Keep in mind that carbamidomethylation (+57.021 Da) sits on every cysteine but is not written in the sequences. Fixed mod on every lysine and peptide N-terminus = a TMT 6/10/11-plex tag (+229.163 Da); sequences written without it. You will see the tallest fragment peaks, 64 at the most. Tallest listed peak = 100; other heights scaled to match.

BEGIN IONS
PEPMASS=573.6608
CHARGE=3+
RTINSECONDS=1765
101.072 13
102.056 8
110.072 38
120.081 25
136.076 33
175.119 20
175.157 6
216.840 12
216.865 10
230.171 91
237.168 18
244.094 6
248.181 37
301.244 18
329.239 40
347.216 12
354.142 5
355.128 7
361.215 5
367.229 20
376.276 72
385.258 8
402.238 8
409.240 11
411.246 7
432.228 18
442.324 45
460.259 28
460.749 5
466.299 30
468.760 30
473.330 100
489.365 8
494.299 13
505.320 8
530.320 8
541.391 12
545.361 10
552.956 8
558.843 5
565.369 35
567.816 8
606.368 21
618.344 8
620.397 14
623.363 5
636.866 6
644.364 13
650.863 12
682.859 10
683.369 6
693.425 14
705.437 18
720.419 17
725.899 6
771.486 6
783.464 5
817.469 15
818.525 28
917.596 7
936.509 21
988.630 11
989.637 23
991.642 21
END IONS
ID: HVVQQDYFPK
Confidence in the match: confident
Calculated monoisotopic mass: 1717.9557 Da; Bonds covered: 9 of 9; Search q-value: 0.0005; Taxon: Rattus norvegicus; Measured neutral mass: 1717.961 Da; Peptide ends: one end was not made by the enzyme; Stretches of unproven order: none
Interpreted peaks:
Imm-Q 101.072
Imm-H 110.072
Imm-F 120.081
Imm-Y 136.076
tag ion 230.171
y(2)++ 237.168
internal-QD 244.094
b(4)++ 347.216
b(1) 367.229
y(1) 376.276
b(5)-H2O++ 402.238
b(5)++ 411.246
b(2) 466.299
b(6)++ 468.760
y(2) 473.330
b(3) 565.369
y(3) 620.397
b(4) 693.425
y(4) 783.464
b(6) 936.509

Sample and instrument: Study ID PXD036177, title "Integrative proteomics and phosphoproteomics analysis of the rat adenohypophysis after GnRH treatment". The sample was obtained from Rattus norvegicus. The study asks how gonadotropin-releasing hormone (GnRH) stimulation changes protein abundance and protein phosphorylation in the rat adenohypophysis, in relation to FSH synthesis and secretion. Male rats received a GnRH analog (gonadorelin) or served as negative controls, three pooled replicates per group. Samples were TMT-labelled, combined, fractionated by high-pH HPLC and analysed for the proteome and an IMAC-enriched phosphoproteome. Sample conditions: material: adenohypophysis; multiplexed conditions: negative control and GnRH (gonadorelin) treated. The proteins were cleaved with trypsin. Run on Q Exactive HF, fragmented with HCD.